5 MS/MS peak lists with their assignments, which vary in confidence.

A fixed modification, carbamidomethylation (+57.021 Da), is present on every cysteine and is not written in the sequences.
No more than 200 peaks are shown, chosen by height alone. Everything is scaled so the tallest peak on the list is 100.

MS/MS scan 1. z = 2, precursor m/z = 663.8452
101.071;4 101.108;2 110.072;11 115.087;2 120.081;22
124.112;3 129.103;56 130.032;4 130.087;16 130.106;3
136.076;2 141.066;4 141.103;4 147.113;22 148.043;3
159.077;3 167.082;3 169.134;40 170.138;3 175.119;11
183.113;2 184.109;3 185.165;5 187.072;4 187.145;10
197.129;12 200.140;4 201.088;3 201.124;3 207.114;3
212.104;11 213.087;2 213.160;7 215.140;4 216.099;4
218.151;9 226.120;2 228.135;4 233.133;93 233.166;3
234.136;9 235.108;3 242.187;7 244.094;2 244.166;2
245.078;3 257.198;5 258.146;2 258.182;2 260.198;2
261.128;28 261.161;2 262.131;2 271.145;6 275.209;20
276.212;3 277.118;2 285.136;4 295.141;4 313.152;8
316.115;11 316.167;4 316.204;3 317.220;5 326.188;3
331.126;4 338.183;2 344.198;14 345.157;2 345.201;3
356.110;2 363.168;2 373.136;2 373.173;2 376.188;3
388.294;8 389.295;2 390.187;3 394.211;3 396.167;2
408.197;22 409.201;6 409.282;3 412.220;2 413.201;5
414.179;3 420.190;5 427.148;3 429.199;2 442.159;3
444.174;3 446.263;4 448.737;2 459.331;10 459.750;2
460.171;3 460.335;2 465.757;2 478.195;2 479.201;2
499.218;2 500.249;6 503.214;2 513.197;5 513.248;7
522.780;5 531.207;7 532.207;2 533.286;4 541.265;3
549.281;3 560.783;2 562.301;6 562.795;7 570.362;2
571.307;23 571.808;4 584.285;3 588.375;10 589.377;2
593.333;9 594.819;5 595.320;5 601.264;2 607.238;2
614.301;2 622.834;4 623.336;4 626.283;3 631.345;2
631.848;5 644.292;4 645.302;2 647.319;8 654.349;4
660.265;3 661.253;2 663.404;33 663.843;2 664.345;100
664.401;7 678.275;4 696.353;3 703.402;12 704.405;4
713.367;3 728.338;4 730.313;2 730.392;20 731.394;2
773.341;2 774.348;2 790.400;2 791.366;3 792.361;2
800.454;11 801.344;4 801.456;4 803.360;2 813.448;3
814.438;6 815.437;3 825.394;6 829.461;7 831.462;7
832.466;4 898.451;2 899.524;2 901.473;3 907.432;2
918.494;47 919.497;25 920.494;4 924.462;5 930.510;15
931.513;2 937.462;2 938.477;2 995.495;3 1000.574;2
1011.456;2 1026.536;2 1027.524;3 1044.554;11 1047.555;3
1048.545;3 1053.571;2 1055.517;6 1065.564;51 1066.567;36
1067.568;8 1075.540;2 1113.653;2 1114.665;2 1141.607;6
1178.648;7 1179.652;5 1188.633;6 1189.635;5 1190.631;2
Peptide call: M[+15.9949]LFSQDEALKK picked at isotope +1
Match probability: 0.99
Runners-up: none in contention
Molecular formula: C58H96N14O19S | Stretches of unproven order: none
Interpreted peaks: immonium Q (101.071), immonium K (101.108), immonium F (120.081), y1-H2O (129.103), y1-NH3 (130.087), y1-H2O isotope (130.106), y1 (147.113), b2-CH4SO (197.129), int EA (201.088), int FS-CO (207.114), int SQ (216.099), a2 (233.133), int LF-CO (233.166), a2 isotope (234.136), int FS (235.108), int LK (242.187), int QD (244.094), int DE (245.078), y2-H2O (257.198), y2-NH3 (258.182), b2 (261.128), int LF (261.161), b2 isotope (262.131), y2 (275.209), y2 isotope (276.212), int DEA (316.115), int SQD (331.126), b3-CH4SO (344.198), int FSQ-H2O (345.157), b3-CH4SO isotope (345.201), int FSQ (363.168), int QDE (373.136), y3 (388.294), y3 isotope (389.295), b3-H2O (390.187), b3 (408.197), b3 isotope (409.201), int DEAL (429.199), int QDEA (444.174), y4 (459.331), y8++ (459.750), int SQDE (460.171), y4 isotope (460.335), int FSQD (478.195), y9++ (533.286), y5-H2O (570.362), y5 (588.375), y5 isotope (589.377), p-CH4SO++ (631.345), p-CH4SO++ isotope (631.848), y6 (703.402), y6 isotope (704.405), b7-CH4SO (803.360), y7-H2O (813.448), y7-NH3 (814.438), y7-NH3 isotope (815.437), y7 (831.462), y7 isotope (832.466), y8-NH3 (901.473), y8 (918.494), y8 isotope (919.497), y8 2nd isotope (920.494), y9-H2O (1047.555), y9-NH3 (1048.545), y9 (1065.564), y9 isotope (1066.567), y9 2nd isotope (1067.568), y10 (1178.648), y10 isotope (1179.652)

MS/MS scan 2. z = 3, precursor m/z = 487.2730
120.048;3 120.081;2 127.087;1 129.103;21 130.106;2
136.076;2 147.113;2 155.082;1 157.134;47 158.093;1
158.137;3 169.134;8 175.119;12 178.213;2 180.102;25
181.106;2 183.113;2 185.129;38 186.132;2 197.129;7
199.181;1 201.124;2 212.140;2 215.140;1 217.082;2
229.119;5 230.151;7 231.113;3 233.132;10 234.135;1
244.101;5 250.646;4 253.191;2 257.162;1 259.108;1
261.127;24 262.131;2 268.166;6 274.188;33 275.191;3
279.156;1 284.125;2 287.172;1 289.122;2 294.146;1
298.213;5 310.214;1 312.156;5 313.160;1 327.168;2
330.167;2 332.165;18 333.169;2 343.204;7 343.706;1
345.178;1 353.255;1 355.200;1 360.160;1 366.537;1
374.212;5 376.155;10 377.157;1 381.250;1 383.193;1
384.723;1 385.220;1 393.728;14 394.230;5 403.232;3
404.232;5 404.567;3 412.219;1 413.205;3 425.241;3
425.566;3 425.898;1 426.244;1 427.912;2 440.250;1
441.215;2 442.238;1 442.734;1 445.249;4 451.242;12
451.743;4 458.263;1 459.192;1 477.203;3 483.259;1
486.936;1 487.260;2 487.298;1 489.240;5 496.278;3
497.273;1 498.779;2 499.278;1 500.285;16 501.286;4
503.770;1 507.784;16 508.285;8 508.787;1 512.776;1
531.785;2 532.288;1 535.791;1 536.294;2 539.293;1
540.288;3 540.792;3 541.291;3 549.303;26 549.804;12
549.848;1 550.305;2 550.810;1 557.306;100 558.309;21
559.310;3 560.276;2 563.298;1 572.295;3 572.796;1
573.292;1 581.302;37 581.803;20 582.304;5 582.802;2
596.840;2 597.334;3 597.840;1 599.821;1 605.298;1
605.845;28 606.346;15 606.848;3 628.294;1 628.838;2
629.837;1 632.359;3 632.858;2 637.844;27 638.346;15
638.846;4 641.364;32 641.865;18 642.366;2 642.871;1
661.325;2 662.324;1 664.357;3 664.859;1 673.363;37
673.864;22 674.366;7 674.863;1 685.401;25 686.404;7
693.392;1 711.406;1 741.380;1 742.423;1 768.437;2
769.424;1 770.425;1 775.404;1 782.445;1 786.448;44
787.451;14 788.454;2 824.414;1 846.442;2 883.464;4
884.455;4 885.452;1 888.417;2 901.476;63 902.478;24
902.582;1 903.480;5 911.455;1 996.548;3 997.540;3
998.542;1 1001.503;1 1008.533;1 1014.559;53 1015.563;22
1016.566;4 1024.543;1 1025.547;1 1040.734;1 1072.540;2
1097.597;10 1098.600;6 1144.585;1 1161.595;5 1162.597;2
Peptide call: IALM[+15.9949]IDTKGPEVR picked at isotope +1
Match probability: 0.99
Runners-up: none in contention
Molecular formula: C63H111N17O20S | Stretches of unproven order: I1-A2
Interpreted peaks: int GP-CO (127.087), int GP (155.082), a2 (157.134), y1-NH3 (158.093), a2 isotope (158.137), y1 (175.119), b2 (185.129), b2 isotope (186.132), int ID-CO (201.124), int TK-H2O (212.140), int DT (217.082), int ID (229.119), int TK (230.151), int LM[+15.9949]-CO (233.132), int LM[+15.9949]-CO isotope (234.135), y4++ (250.646), y2-NH3 (257.162), int LM[+15.9949] (261.127), int LM[+15.9949] isotope (262.131), y2 (274.188), y2 isotope (275.191), y5++ (279.156), int GPE (284.125), int TKG (287.172), b3 (298.213), int IDT-H2O (312.156), int IDT-H2O isotope (313.160), int DTK-H2O (327.168), int IDT (330.167), int ALM[+15.9949] (332.165), int ALM[+15.9949] isotope (333.169), y6++ (343.204), y6++ isotope (343.706), int DTK (345.178), int LM[+15.9949]I (374.212), int M[+15.9949]ID (376.155), int M[+15.9949]ID isotope (377.157), b4-CH4SO (381.250), int GPEV (383.193), y7-H2O++ (384.723), y3-H2O (385.220), y7++ (393.728), y7++ isotope (394.230), y3 (403.232), int KGPE (412.219), y11+++ (425.566), y11+++ isotope (425.898), y8-H2O++ (442.238), y8-H2O++ isotope (442.734), b4 (445.249), y8++ (451.242), y8++ isotope (451.743), int IDTK (458.263), int M[+15.9949]IDT (477.203), y4-NH3 (483.259), p+++ (486.936), int LM[+15.9949]ID (489.240), y9-H2O++ (498.779), y9-H2O++ isotope (499.278), y4 (500.285), y4 isotope (501.286), y9++ (507.784), y9++ isotope (508.285), y9++ 2nd isotope (508.787), y5-H2O (539.293), y5-H2O isotope (540.288), y10-CH4SO++ (549.303), y10-CH4SO++ isotope (549.804), y10-CH4SO++ 2nd isotope (550.305), y10-CH4SO++ 3rd isotope (550.810), y5 (557.306), y5 isotope (558.309), y5 2nd isotope (559.310), y10-H2O++ (572.295), y10-H2O++ isotope (572.796), y10-H2O++ 2nd isotope (573.292), y10++ (581.302), y10++ isotope (581.803), y10++ 2nd isotope (582.304), y10++ 3rd isotope (582.802), y11-CH4SO++ (605.845), y11-CH4SO++ isotope (606.346), y11-CH4SO++ 2nd isotope (606.848), y11-H2O++ (628.838), y11++ (637.844), y11++ isotope (638.346), y11++ 2nd isotope (638.846), y12-H2O++ (664.357), y12-H2O++ isotope (664.859), b6 (673.363), b6 isotope (674.366), y6 (685.401), y6 isotope (686.404), y7-H2O (768.437), y7-NH3 (769.424), y7-NH3 isotope (770.425), y7 (786.448), y7 isotope (787.451), y7 2nd isotope (788.454), y8-H2O (883.464), y8-NH3 (884.455), y8-NH3 isotope (885.452), y8 (901.476), y8 isotope (902.478), y8 2nd isotope (903.480), y9-H2O (996.548), y9-H2O isotope (997.540), y9-H2O 2nd isotope (998.542), y9 (1014.559), y9 isotope (1015.563), y9 2nd isotope (1016.566), y10-CH4SO (1097.597), y10-CH4SO isotope (1098.600), y10 (1161.595), y10 isotope (1162.597)

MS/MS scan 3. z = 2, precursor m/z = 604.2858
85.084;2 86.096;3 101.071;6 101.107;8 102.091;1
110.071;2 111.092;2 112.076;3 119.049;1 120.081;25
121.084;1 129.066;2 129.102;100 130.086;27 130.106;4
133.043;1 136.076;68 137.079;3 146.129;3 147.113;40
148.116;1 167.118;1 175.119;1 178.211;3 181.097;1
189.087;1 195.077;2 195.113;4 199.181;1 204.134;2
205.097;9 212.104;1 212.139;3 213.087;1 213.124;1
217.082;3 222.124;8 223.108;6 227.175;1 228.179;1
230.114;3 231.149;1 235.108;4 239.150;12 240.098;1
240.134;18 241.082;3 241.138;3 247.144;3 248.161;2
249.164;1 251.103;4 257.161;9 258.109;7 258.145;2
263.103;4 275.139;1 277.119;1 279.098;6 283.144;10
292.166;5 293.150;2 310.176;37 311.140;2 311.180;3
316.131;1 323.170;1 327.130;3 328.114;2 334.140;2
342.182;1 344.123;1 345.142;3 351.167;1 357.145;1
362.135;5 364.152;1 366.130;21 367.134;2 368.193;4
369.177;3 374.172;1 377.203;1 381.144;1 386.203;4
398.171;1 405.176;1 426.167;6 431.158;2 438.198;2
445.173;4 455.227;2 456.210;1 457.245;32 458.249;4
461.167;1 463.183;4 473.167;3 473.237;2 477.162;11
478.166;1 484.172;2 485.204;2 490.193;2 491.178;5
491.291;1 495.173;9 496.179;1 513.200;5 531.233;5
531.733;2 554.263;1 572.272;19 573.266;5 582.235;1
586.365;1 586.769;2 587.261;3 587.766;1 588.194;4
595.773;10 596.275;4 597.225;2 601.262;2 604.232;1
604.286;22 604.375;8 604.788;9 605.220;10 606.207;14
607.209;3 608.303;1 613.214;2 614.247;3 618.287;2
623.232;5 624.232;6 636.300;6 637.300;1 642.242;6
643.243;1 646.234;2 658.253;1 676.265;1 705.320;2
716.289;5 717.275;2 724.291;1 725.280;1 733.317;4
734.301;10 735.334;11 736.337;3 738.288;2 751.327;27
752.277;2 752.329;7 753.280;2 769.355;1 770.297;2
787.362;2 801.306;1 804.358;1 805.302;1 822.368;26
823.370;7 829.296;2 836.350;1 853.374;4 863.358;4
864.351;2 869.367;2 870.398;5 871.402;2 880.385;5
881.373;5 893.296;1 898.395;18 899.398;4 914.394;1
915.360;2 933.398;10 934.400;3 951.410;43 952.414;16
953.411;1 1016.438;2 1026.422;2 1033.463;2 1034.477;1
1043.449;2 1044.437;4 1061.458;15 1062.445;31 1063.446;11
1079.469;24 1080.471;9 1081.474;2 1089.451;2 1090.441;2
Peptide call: KQESYN[+0.9840]FYK
Match probability: 0.99
Runners-up: none in contention
Molecular formula: C56H78N12O18 | Precursor error: +1.1 ppm | Stretches of unproven order: none
Interpreted peaks: immonium Q (101.071), a1 (101.107), immonium F (120.081), immonium F isotope (121.084), y1-H2O (129.102), y1-NH3 (130.086), y1-H2O isotope (130.106), immonium Y (136.076), immonium Y isotope (137.079), y1 (147.113), y1 isotope (148.116), int ES-CO (189.087), int ES (217.082), int SY-CO (223.108), int QE-CO (230.114), int N[+0.9840]F-CO (235.108), b2-H2O (239.150), int QE-H2O (240.098), b2-NH3 (240.134), b2-NH3 isotope (241.138), int SY (251.103), b2 (257.161), int QE (258.109), int N[+0.9840]F (263.103), int YN[+0.9840] (279.098), int FY-CO (283.144), y2-H2O (292.166), y2-NH3 (293.150), y2 (310.176), int FY (311.140), y2 isotope (311.180), int QES-H2O (327.130), int QES (345.142), int SYN[+0.9840] (366.130), int SYN[+0.9840] isotope (367.134), b3-H2O (368.193), b3-NH3 (369.177), b3 (386.203), int YN[+0.9840]F (426.167), b4-H2O (455.227), b4-NH3 (456.210), y3 (457.245), y3 isotope (458.249), b4 (473.237), int ESYN[+0.9840] (495.173), int ESYN[+0.9840] isotope (496.179), int SYN[+0.9840]F (513.200), b8++ (531.233), b8++ isotope (531.733), y4-H2O (554.263), y4 (572.272), y4 isotope (573.266), p-NH3++ (595.773), p-NH3++ isotope (596.275), p++ (604.286), p++ isotope (604.788), a5 (608.303), b5-H2O (618.287), b5 (636.300), b5 isotope (637.300), b6-H2O (733.317), b6-NH3 (734.301), y5 (735.334), y5 isotope (736.337), b6 (751.327), b6 isotope (752.329), y6-H2O (804.358), y6 (822.368), y6 isotope (823.370), a7 (870.398), a7 isotope (871.402), b7-H2O (880.385), b7-NH3 (881.373), b7 (898.395), b7 isotope (899.398), y7-H2O (933.398), y7-H2O isotope (934.400), y7 (951.410), y7 isotope (952.414), y7 2nd isotope (953.411), a8 (1033.463), a8 isotope (1034.477), b8-H2O (1043.449), b8-NH3 (1044.437), b8 (1061.458), y8-NH3 (1062.445), y8-NH3 isotope (1063.446), y8 (1079.469), y8 isotope (1080.471), y8 2nd isotope (1081.474)

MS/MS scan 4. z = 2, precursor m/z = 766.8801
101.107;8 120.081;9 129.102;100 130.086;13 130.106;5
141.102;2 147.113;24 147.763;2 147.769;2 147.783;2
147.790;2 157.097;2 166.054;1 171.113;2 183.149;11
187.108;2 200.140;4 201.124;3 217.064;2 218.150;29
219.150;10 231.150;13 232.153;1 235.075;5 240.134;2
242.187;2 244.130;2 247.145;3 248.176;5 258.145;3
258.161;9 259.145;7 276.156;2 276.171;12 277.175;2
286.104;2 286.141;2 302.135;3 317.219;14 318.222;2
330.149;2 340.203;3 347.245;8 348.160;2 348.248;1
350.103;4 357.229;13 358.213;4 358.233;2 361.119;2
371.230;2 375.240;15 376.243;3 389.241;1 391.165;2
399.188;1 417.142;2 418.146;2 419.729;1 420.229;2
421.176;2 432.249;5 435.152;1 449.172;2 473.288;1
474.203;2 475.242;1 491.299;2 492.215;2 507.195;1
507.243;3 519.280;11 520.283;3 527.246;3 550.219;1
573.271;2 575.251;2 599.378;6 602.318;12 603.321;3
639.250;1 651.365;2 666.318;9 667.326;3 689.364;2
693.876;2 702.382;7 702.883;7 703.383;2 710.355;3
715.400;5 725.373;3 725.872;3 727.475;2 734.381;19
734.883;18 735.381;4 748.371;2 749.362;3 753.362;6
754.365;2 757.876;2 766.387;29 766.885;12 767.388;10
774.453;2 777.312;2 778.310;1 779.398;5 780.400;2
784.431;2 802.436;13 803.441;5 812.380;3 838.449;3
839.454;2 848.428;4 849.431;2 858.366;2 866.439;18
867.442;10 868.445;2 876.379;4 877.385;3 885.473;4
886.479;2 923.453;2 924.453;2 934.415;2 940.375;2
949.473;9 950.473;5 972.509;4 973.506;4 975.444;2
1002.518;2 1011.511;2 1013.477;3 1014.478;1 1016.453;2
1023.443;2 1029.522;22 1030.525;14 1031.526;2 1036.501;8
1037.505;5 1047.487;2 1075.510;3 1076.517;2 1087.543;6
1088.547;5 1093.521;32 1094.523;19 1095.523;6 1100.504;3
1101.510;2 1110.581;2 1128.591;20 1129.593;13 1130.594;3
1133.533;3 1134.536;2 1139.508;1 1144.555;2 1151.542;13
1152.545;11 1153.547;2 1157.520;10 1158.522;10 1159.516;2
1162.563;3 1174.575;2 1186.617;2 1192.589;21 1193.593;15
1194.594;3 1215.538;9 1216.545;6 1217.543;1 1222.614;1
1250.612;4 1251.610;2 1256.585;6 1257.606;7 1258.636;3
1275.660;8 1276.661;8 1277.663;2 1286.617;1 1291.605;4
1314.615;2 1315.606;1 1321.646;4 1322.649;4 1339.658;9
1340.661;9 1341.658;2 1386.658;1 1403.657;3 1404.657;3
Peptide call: KFVGSM[+15.9949]SLM[+15.9949]SDVAK picked at isotope +1
Match probability: 0.99
Runners-up: none in contention
Molecular formula: C65H110N16O22S2 | Stretches of unproven order: G4-S7
Interpreted peaks: a1 (101.107), immonium F (120.081), y1-H2O (129.102), y1-NH3 (130.086), y1-H2O isotope (130.106), y1 (147.113), y2-H2O (200.140), y2-NH3 (201.124), y2 (218.150), y2 isotope (219.150), int VGS (244.130), a2 (248.176), b2-H2O (258.161), b2-NH3 (259.145), b2 (276.171), b2 isotope (277.175), int DVA (286.141), int SDV (302.135), y3 (317.219), y3 isotope (318.222), int M[+15.9949]SL-H2O (330.149), a3 (347.245), int M[+15.9949]SL (348.160), a3 isotope (348.248), int M[+15.9949]SD (350.103), b3-H2O (357.229), b3-NH3 (358.213), b3-H2O isotope (358.233), b3 (375.240), b3 isotope (376.243), int VGSM[+15.9949] (391.165), int M[+15.9949]SDV (449.172), b9++ (507.243), y6-CH4SO (602.318), y6-CH4SO isotope (603.321), b7-CH4SO (689.364), y7-CH4SO (715.400), a7 (725.373), p-CH4SO++ (734.381), p-CH4SO++ isotope (734.883), p-CH4SO++ 2nd isotope (735.381), b7 (753.362), b7 isotope (754.365), p++ (766.387), p++ isotope (766.885), p++ 2nd isotope (767.388), y7 (779.398), y7 isotope (780.400), y8-CH4SO (802.436), y8-CH4SO isotope (803.441), a8 (838.449), a8 isotope (839.454), b8-H2O (848.428), b8-H2O isotope (849.431), b8 (866.439), b8 isotope (867.442), b8 2nd isotope (868.445), y9-CH4SO (949.473), y9-CH4SO isotope (950.473), b9 (1013.477), b9 isotope (1014.478), y10-CH4SO (1036.501), y10-CH4SO isotope (1037.505), y11-CH4SO (1093.521), y11-CH4SO isotope (1094.523), y11-CH4SO 2nd isotope (1095.523), b10 (1100.504), b10 isotope (1101.510), y11-H2O (1139.508), b11-CH4SO (1151.542), b11-CH4SO isotope (1152.545), b11-CH4SO 2nd isotope (1153.547), y11 (1157.520), y11 isotope (1158.522), y11 2nd isotope (1159.516), y12-CH4SO (1192.589), y12-CH4SO isotope (1193.593), y12-CH4SO 2nd isotope (1194.594), b11 (1215.538), b11 isotope (1216.545), b11 2nd isotope (1217.543), b12-CH4SO (1250.612), b12-CH4SO isotope (1251.610), y12 (1256.585), y12 isotope (1257.606), a12 (1286.617), b12 (1314.615), b12 isotope (1315.606), b13-CH4SO (1321.646), b13-CH4SO isotope (1322.649), y13-CH4SO (1339.658), y13-CH4SO isotope (1340.661), y13-CH4SO 2nd isotope (1341.658), y13 (1403.657), y13 isotope (1404.657)

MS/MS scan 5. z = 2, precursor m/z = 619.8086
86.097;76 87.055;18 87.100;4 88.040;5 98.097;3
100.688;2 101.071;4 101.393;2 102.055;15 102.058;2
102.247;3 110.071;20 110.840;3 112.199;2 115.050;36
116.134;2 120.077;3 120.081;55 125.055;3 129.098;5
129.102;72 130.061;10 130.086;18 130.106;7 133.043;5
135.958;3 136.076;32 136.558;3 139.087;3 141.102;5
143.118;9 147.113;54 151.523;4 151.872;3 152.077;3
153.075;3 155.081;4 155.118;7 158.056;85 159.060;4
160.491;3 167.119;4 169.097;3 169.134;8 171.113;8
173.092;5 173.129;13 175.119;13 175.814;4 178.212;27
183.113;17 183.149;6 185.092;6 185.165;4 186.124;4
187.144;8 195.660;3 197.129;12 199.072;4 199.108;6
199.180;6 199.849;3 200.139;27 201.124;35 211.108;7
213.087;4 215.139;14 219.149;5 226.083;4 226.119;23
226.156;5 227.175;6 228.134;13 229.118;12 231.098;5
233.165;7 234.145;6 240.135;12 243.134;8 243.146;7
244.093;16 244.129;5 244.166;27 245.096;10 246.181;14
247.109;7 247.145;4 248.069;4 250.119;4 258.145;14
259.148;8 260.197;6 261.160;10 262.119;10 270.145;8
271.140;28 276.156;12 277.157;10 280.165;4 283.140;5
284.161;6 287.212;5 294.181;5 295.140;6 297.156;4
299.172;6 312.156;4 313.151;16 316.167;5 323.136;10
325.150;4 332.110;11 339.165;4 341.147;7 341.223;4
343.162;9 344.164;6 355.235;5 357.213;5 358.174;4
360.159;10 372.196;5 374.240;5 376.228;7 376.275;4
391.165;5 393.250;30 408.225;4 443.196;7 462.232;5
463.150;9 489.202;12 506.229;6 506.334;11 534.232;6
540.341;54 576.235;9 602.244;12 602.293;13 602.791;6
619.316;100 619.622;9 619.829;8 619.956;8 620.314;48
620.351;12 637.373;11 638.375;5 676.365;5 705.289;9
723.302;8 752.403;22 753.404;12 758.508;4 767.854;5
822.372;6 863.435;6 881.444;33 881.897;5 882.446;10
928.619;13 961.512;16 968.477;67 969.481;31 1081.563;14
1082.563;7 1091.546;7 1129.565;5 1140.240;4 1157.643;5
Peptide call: [+42.0106]-NLSEDMIFVK picked at isotope +1
Match probability: 0.80
Runners-up: [+42.0106]-N[+0.9840]LSEDMIFVK, probability 0.05
The 1 Da shift has two readings: isotope or deamidation.
Interpreted peaks (top candidate): immonium L/I (86.097), immonium N (87.055), immonium L/I isotope (87.100), immonium D (88.040), immonium E (102.055), immonium F (120.081), y1-H2O (129.102), y1-NH3 (130.086), y1-H2O isotope (130.106), y1 (147.113), y2 (246.181), b2 (270.145), int SED (332.110), b3-H2O (339.165), int DMI (360.159), y3 (393.250), int SEDM (463.150), int EDMI (489.202), y4 (506.334), p++ (619.316), y5 (637.373), y5 isotope (638.375), y6 (752.403), y6 isotope (753.404), y7-H2O (863.435), y7 (881.444), y7 isotope (882.446), y8 (968.477), y8 isotope (969.481), y9 (1081.563), y9 isotope (1082.563)

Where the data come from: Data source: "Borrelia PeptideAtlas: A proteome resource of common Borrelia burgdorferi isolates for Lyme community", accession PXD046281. The sample was taken from Borreliella burgdorferi. Cultured spirochetes; membrane proteins enriched by surface biotinylation, total proteome fractionated by high pH reversed-phase chromatography; tryptic digests analysed by LC-MS/MS (Q Exactive and other instruments).